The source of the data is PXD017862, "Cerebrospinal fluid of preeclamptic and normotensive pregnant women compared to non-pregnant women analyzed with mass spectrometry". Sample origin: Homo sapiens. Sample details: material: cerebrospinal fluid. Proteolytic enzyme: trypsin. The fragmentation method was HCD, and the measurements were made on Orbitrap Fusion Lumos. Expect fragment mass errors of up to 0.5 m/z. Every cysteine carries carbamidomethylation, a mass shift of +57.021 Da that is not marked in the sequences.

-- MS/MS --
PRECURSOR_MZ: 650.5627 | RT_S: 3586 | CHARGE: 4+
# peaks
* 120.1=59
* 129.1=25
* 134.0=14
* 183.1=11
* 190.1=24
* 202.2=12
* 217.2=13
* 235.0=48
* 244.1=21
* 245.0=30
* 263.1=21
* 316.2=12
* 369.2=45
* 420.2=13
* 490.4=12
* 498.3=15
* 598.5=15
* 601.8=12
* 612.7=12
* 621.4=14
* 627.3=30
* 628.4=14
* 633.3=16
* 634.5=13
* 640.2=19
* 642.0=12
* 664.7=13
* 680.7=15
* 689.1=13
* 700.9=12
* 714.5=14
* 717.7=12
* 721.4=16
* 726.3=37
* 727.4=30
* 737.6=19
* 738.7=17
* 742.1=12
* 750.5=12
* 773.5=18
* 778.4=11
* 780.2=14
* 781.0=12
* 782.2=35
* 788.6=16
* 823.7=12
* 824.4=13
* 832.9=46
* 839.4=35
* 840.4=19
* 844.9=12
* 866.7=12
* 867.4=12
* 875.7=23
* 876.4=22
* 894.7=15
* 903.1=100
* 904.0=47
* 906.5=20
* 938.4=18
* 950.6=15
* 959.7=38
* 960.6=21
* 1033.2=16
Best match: CTASN(deam)FLGTATHDFHVIVEEPPR
Chance of being right: 0.75
Alternatives: CTASNFLGTATHDFHVIVEEPPR picked at isotope +1 0.05
A deamidated peptide is hard to tell from a heavier isotope of the unmodified one.
Neutral mass: 2598.222 Da
Matched peaks, taking the likeliest candidate: {"120.1": "immonium F", "369.2": "y3+", "420.2": "b4+ or y7++", "498.3": "y4+", "627.3": "y5+", "628.4": "y5+ isotope", "726.3": "y6+", "788.6": "y13++", "839.4": "y7+", "840.4": "y7+ isotope", "903.1": "y16++", "938.4": "y8+", "959.7": "y17++", "1033.2": "y18++"}